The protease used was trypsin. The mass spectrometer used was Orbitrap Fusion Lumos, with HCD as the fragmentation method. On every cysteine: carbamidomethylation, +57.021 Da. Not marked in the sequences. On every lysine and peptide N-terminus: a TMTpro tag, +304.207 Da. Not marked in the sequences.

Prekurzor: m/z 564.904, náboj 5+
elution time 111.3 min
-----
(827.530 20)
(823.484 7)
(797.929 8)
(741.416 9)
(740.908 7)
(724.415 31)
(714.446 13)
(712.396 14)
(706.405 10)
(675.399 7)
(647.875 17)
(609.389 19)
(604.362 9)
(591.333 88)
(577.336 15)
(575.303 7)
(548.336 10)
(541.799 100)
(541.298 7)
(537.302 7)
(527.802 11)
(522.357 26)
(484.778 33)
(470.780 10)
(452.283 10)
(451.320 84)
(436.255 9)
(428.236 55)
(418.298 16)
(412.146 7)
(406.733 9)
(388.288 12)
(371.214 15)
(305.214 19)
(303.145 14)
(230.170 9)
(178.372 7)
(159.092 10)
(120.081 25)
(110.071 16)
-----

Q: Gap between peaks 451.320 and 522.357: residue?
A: Gap: 71.037 | Match: alanine (A) | Residue mass: 71.037

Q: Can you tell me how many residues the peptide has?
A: 20 residues.

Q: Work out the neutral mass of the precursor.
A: The value is 2819.484 Da, the product of (m/z − 1.00728) and 5.

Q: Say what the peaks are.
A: 451.320: y1+; 522.357: y2+; 609.389: y3+; 418.298: b1+; 604.362: b3+; 741.416: b4+; 371.214: b4++; 428.236: b5++; 484.778: b6++; 541.799: b7++; 591.333: b8++; 647.875: b9++; 712.396: b10++; 740.908: b11++; 797.929: b12++; 706.405: y4-NH3+; 110.071: imm. H; 120.081: imm. F; 305.214: cleaved tag

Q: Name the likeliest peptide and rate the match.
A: LGEHNINVLEGNEQFVNSAK
Reliability: highly likely

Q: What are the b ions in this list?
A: b1, b3, b4, b5, b6, b7, b8, b9, b10, b11 and b12.